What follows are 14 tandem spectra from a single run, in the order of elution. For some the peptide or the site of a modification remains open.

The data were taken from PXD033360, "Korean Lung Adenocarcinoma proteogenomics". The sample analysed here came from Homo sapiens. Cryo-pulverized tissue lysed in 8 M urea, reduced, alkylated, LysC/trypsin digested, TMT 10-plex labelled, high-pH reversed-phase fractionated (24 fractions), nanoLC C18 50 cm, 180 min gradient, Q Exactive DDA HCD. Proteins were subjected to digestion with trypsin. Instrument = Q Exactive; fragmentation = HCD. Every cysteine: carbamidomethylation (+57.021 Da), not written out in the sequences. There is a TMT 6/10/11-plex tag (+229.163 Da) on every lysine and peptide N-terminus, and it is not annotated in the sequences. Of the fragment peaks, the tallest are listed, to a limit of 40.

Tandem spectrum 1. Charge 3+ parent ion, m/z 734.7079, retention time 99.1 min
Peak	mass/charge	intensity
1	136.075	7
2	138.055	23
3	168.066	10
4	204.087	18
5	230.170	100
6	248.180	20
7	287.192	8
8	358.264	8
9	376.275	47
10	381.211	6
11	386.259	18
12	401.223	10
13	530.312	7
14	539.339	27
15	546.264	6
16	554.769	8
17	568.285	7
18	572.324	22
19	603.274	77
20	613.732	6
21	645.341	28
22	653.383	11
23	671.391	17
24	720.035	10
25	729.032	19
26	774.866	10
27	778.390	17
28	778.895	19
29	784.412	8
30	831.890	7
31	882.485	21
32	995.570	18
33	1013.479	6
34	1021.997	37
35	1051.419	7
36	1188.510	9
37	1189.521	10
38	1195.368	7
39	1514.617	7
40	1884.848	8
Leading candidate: GVGSDRCEDITQNYK selected as M+2 (confidence 99%)
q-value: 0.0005 | Protein match: Protein 4.2 (EPB42, P16452) | Stretches of unproven order: G3-S4, C7-D9, T11-Q12
Annotation:
intact tag: 230.170
b9++: 603.274
y1: 376.275
b5: 645.341
y2: 539.339
y5: 882.485
y10++ iso1: 778.895
b2: 386.259
y6: 995.570
y10++: 778.390
y3: 653.383
b9-NH3 iso1: 1189.521
b6++: 401.223
b9-NH3: 1188.510
b1: 287.192
a2: 358.264
b6-NH3: 784.412
b4: 530.312
Y immonium: 136.075

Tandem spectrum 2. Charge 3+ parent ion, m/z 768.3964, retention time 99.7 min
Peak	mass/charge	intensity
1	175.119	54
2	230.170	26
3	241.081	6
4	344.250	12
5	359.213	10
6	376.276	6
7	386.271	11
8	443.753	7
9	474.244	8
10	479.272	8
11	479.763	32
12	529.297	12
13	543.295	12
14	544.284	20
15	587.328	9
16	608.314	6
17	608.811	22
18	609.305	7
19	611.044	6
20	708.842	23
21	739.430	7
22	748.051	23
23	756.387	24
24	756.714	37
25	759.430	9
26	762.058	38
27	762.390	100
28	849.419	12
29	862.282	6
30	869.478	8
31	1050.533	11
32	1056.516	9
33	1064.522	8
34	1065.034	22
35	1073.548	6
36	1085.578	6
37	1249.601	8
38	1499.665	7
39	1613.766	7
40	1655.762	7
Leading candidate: RQLEEAEEESQRINANR selected as M+2 (confidence 98%)
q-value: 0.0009 | Protein match: Myosin-11 (MYH11, P35749) | Stretches of unproven order: Q2-E5, A6-E7, S10-R12, N14-N16
Annotation:
precursor-NH3+++ iso1: 762.390
y1: 175.119
precursor-NH3+++: 762.058
y8++: 479.763
intact tag: 230.170
y12++: 708.842
y10++: 608.811
y9++: 544.284
b12-NH3++: 849.419
b7++: 543.295
b1: 386.271
y5: 587.328
y4: 474.244
b4-NH3: 739.430
b7: 1085.578

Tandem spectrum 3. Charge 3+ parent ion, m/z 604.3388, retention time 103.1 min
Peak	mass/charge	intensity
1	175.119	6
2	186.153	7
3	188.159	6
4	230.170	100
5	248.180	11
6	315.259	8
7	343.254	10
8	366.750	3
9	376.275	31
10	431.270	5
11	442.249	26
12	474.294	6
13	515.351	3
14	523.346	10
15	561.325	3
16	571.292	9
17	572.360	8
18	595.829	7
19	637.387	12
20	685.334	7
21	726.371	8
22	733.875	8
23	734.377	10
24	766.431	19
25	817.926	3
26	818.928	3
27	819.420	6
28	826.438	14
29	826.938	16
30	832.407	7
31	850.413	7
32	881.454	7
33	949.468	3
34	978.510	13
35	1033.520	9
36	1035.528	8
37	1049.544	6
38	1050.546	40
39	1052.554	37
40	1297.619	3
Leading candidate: LMSSGNEESLRK selected as M+2 (confidence 99%)
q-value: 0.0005 | Protein match: Carnitine O-palmitoyltransferase 2, mitochondrial (CPT2, P23786) | Stretches of unproven order: S4-N6, S9-R11
Annotation:
intact tag: 230.170
y1: 376.275
b1: 343.254
y11++ iso1: 734.377
a1: 315.259
y11++: 733.875
b2: 474.294
b6: 819.420
y5++: 431.270
y4++: 366.750
y2-NH3: 515.351
b3: 561.325

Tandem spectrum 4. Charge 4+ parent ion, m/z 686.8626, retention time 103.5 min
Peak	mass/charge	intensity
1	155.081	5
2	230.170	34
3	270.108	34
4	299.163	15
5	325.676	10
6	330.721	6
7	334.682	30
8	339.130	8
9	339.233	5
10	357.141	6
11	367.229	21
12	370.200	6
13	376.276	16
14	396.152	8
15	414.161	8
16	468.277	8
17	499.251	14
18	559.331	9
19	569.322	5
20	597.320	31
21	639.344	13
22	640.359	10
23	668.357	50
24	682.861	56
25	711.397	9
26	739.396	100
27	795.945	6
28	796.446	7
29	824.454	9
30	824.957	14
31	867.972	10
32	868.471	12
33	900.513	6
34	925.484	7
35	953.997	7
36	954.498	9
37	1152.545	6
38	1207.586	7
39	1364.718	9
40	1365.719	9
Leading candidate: HTEAAPGDSGLISCSLQEQRK selected as M+2 (confidence 99%)
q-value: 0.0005 | Protein match: Specifically androgen-regulated gene protein (SARG, Q9BW04) | Stretches of unproven order: S15-E18, Q19-R20
Annotation:
b5: 739.396
y9++: 682.861
b4: 668.357
intact tag: 230.170
int PGD: 270.108
b3: 597.320
b4++: 334.682
b1: 367.229
y1: 376.276
b3++: 299.163
y12++ iso1: 824.957
int LQEQ: 499.251
y8++: 639.344
y13++ iso1: 868.471
a4: 640.359
y13++: 867.972
b4-H2O++: 325.676
a5: 711.397
y15++ iso1: 954.498
y9 iso1: 1365.719
y7++: 559.331
y12++: 824.454
y9: 1364.718
int PGDSG: 414.161
b2: 468.277
y14++: 925.484
y15++: 953.997
y11++ iso1: 796.446
int PGDS: 357.141
b5++: 370.200
b10: 1152.545
y3++: 330.721
y11++: 795.945
y5-NH3: 900.513
int PG: 155.081
a3: 569.322
a1: 339.233

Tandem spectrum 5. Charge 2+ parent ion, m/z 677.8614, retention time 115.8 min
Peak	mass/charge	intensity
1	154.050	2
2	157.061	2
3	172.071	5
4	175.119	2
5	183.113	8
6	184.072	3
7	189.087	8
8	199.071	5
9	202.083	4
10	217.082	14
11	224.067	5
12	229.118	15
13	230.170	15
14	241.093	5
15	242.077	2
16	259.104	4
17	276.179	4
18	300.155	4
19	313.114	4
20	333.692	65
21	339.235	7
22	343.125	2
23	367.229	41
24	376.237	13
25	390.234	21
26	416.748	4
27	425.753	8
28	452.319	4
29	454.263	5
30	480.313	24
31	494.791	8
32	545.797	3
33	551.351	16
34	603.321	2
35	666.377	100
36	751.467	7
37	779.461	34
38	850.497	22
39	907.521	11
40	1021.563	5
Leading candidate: HIADLAGNSEV (confidence 99%)
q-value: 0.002 | Protein match: Alpha-enolase (ENO1, P06733) | Stretches of unproven order: S9-V11
Annotation:
b4: 666.377
b1: 367.229
b5: 779.461
b2: 480.313
b6: 850.497
b5++: 390.234
b3: 551.351
intact tag: 230.170
y2-H2O: 229.118
int SE: 217.082
b7: 907.521
int SE-CO: 189.087
b6++: 425.753
a1: 339.235
a5: 751.467
b7++: 454.263
b8: 1021.563
int GNS-H2O: 241.093
int GN: 172.071
int SE-H2O: 199.071
int NS: 202.083
b6-H2O++: 416.748
a2: 452.319
int IAD: 300.155
int GNS: 259.104
int NS-H2O: 184.072
b9-H2O++: 545.797

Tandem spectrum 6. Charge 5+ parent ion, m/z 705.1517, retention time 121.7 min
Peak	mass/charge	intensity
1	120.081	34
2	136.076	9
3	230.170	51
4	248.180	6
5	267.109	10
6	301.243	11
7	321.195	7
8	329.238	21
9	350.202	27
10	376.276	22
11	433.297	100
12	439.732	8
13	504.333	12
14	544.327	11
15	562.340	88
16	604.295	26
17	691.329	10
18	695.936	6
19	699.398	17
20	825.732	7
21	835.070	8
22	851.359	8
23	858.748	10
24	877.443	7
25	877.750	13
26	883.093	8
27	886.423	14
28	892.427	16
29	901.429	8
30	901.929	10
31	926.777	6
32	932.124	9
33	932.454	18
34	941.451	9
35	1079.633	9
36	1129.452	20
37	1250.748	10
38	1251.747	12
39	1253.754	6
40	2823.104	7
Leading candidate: VCDSCYDSIKDEDRTSLATFHEGK selected as M+1 (confidence 99%)
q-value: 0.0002 | Protein match: WD repeat and FYVE domain-containing protein 1 (WDFY1, Q8IWB7) | Stretches of unproven order: C2-D3, Y6-D7, S8-D11, E12-L17
Annotation:
y2: 433.297
y3: 562.340
intact tag: 230.170
F immonium: 120.081
y4++: 350.202
b3: 604.295
y1: 376.276
b1: 329.238
b7: 1129.452
y4: 699.398
b19+++: 892.427
y3-H2O: 544.327
a1: 301.243
b11++ iso1: 901.929
b18+++: 858.748
int HE: 267.109
b4: 691.329
b20+++: 941.451
Y immonium: 136.076
b17+++: 835.070
b5: 851.359
b11++: 901.429

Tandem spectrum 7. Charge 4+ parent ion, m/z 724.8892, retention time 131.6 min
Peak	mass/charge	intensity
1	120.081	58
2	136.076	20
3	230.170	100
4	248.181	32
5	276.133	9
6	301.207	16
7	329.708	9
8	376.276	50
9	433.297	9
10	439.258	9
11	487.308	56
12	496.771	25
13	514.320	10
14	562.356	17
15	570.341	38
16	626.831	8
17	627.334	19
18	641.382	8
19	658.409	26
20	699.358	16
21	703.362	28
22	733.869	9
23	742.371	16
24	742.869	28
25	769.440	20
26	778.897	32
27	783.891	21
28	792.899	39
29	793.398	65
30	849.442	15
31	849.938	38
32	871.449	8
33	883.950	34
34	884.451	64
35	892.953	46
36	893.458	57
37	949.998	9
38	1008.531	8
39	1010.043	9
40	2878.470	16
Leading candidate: AVTGYRDPYSGSTISLFQAM[Oxidation]QK selected as M+2 (confidence 90%)
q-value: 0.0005 | Protein match: Plectin (PLEC, Q15149) | Stretches of unproven order: V2-R6, P8-Y9, S10-S12, L16-Q21
Annotation:
intact tag: 230.170
b13++ iso1: 793.398
b15-H2O++ iso1: 884.451
F immonium: 120.081
b15++ iso1: 893.458
y2-NH3: 487.308
y1: 376.276
b15++: 892.953
b13++: 792.899
b14++ iso1: 849.938
b15-H2O++: 883.950
b12++ iso1: 742.869
y4-CH4SO: 658.409
b7++: 496.771
b13-H2O++: 783.891
Y immonium: 136.076
b9++ iso1: 627.334
b12++: 742.371
b1: 301.207
b14++: 849.442
b6++: 439.258
int FQ: 276.133
b9++: 626.831

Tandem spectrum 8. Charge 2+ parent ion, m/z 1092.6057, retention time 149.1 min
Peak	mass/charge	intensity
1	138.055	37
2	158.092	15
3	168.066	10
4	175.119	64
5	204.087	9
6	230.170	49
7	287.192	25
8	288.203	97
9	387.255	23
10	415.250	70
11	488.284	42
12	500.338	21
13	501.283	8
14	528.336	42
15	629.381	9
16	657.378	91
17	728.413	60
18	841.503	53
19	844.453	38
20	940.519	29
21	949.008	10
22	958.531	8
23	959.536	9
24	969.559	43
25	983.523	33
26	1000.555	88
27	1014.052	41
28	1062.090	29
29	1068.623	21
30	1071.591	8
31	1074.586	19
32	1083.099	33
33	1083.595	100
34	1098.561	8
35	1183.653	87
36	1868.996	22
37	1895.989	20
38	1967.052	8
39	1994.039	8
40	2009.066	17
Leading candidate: GQLEALQVDGGRLEAELR selected as M+1 (confidence 99%)
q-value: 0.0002 | Protein match: Keratin, type II cytoskeletal 7 (KRT7, P08729) | Stretches of unproven order: G10-E14, A15-E16
Annotation:
precursor-NH3++: 1083.595
y2: 288.203
b4: 657.378
y9: 1000.555
b9: 1183.653
b2: 415.250
y1: 175.119
b5: 728.413
b6: 841.503
intact tag: 230.170
b7: 969.559
y4: 488.284
b3: 528.336
y9-NH3: 983.523
precursor-H2O++: 1083.099
b1: 287.192
a2: 387.255
b8: 1068.623
a3: 500.338
b16: 1895.989
y1-NH3: 158.092
y17++: 949.008
a4: 629.381
y10-NH3: 1098.561

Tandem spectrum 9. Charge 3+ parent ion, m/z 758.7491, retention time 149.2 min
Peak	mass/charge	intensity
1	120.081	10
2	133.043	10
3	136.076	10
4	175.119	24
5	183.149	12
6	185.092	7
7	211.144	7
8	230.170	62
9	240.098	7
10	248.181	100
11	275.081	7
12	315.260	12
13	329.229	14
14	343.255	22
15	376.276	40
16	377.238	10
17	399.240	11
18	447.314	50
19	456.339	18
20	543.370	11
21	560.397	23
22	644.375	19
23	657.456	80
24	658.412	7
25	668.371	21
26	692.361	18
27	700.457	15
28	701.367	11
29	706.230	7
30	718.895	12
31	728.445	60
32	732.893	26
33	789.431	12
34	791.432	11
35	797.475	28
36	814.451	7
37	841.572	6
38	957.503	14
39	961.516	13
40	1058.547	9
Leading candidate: IISNAS[Dehydrated]CTTNCLAPLAK (confidence 90%)
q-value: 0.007 | Protein match: Glyceraldehyde-3-phosphate dehydrogenase (GAPDH, P04406) | Stretches of unproven order: N4-A5, T9-C11, L12-A13
Annotation:
y4: 657.456
intact tag: 230.170
b5: 728.445
y2: 447.314
y1: 376.276
b6: 797.475
y3: 560.397
b1: 343.255
b2: 456.339
a5: 700.457
b7: 957.503
y4++: 329.229
a1: 315.260
int PL-CO: 183.149
b3: 543.370
C(cam) immonium: 133.043
b8: 1058.547
int PL: 211.144
int NC: 275.081
y6: 841.572

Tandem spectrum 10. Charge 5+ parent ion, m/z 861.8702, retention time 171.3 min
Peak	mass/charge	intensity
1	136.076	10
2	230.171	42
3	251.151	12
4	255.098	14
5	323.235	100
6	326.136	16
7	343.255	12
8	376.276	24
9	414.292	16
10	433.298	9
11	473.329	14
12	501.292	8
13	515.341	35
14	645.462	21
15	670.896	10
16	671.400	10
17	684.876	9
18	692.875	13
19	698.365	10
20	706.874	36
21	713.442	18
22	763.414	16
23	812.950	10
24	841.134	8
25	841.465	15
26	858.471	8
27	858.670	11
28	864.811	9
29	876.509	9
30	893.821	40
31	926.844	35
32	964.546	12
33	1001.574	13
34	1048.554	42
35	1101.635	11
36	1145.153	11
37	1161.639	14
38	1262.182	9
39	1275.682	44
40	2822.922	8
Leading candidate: LATPTYGDLNHLVSATMSGVTTSLRFPGQLNADLRK selected as M+2 (confidence 99%)
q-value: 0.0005 | Protein match: Tubulin beta-3 chain (TUBB3, Q13509) | Stretches of unproven order: P4-T5, G7-D8, T16-M17, G19-F26, P27-D33, L34-R35
Annotation:
y3++: 323.235
b10: 1275.682
b8: 1048.554
intact tag: 230.171
y23+++: 893.821
b11++: 706.874
y24+++: 926.844
b3: 515.341
y1: 376.276
y3: 645.462
b5: 713.442
b12++: 763.414
b2: 414.292
y21+++ iso1: 841.465
b9: 1161.639
int HL: 251.151
y25+++: 964.546
b1: 343.255
y19++: 1145.153
y18++: 1101.635
Y immonium: 136.076
b13++: 812.950
y10++ iso1: 671.400
y10++: 670.896
b11-NH3++: 698.365
y22+++: 864.811
b6: 876.509
y21+++: 841.134

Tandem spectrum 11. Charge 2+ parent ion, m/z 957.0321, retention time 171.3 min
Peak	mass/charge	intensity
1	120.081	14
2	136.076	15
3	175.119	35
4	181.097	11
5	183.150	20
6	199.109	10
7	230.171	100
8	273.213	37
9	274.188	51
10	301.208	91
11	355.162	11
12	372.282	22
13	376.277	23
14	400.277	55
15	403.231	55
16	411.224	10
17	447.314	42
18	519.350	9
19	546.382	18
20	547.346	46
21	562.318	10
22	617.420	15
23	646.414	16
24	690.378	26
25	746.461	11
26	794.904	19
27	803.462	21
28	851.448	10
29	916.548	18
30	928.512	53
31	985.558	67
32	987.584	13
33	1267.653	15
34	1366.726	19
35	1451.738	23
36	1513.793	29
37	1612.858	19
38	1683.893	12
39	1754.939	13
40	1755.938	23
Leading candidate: AVFVD[Dehydrated]LEPTVIDEVR (confidence 60%); or AVFVDLE[Dehydrated]PTVIDEVR (confidence 25%)
Annotation (first sequence):
intact tag: 230.171
b1: 301.208
b7: 985.558
b2: 400.277
y3: 403.231
y8: 928.512
y2: 274.188
b3: 547.346
a1: 273.213
y1: 175.119
y13: 1513.793
a2: 372.282
y14: 1612.858
y12: 1366.726
b4: 646.414
y11: 1267.653
F immonium: 120.081
int PT-H2O: 181.097
int PT: 199.109
a3: 519.350

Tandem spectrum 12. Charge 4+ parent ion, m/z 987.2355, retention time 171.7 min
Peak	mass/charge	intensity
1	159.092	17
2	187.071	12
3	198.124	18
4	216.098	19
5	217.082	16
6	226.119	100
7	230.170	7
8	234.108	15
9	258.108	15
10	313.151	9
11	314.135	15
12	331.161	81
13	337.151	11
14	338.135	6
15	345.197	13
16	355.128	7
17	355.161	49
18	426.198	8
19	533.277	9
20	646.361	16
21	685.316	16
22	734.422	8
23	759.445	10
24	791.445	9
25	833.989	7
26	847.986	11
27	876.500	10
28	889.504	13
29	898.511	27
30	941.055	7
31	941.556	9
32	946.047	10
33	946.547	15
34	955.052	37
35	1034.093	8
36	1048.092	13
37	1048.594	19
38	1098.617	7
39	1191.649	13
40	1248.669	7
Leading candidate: DSTLIM[Oxidation]QLLRDNLTLWTADNAGEEGGEAPQEPQS selected as M+1 (confidence 55%)
Annotation:
y3: 331.161
int PQE: 355.161
y2-H2O: 216.098
W immonium: 159.092
y2-NH3: 217.082
b4: 646.361
y6: 685.316
int AGE: 258.108
y3-NH3: 314.135
y2: 234.108
b1: 345.197
int PQE-H2O: 337.151
b5: 759.445
b3: 533.277
y3-H2O: 313.151
int EAPQ: 426.198
intact tag: 230.170

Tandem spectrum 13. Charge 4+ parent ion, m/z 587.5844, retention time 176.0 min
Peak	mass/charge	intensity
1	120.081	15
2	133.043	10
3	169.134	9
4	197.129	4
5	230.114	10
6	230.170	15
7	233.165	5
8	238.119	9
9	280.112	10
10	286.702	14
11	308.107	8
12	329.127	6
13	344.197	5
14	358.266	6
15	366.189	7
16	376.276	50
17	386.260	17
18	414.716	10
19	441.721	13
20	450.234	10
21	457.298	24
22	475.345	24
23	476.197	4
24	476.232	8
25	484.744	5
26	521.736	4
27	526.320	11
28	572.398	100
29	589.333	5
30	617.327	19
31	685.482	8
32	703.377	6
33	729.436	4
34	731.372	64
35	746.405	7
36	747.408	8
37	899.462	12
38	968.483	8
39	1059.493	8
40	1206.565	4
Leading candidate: GVACNPACFITQLLPVK selected as M+1 (confidence 99%)
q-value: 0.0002 | Protein match: Alpha-galactosidase A (GLA, P06280) | Stretches of unproven order: G1-V2, P6-A7, I10-L13
Annotation:
y3: 572.398
b5: 731.372
y1: 376.276
y2: 475.345
b3: 457.298
b4: 617.327
b2: 386.260
F immonium: 120.081
intact tag: 230.170
y3++: 286.702
b7: 899.462
int TQ: 230.114
C(cam) immonium: 133.043
int CF-CO: 280.112
int PV-CO: 169.134
int CF: 308.107
y4: 685.482
b8: 1059.493
a5: 703.377
int PAC: 329.127
a2: 358.266
a4: 589.333
b9: 1206.565
int PV: 197.129
int PACF: 476.197

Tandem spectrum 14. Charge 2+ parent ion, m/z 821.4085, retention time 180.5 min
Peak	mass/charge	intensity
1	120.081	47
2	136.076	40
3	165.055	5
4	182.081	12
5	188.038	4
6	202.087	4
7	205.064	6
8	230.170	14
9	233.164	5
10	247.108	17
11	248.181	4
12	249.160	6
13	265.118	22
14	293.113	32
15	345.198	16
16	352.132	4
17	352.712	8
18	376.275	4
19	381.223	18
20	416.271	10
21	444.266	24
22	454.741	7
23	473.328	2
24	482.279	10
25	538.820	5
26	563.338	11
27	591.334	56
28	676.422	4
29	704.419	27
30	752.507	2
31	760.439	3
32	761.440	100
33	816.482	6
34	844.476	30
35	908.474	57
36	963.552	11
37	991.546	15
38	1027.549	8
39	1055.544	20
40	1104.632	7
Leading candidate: DVFLGM[Oxidation]FLYEY (confidence 99%)
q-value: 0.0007 | Protein match: Albumin (ALB, P02768) | Stretches of unproven order: L8-E10
Annotation:
b5: 761.440
b6: 908.474
b3: 591.334
F immonium: 120.081
Y immonium: 136.076
y2-H2O: 293.113
b6-CH4SO: 844.476
b4: 704.419
b2: 444.266
b7: 1055.544
b1: 345.198
b7-CH4SO: 991.546
intact tag: 230.170
y1: 182.081
a3: 563.338
a2: 416.271
a7: 1027.549
b8-CH4SO: 1104.632
int GM[Oxidation]: 205.064
a4: 676.422
int GM[Oxidation]F: 352.132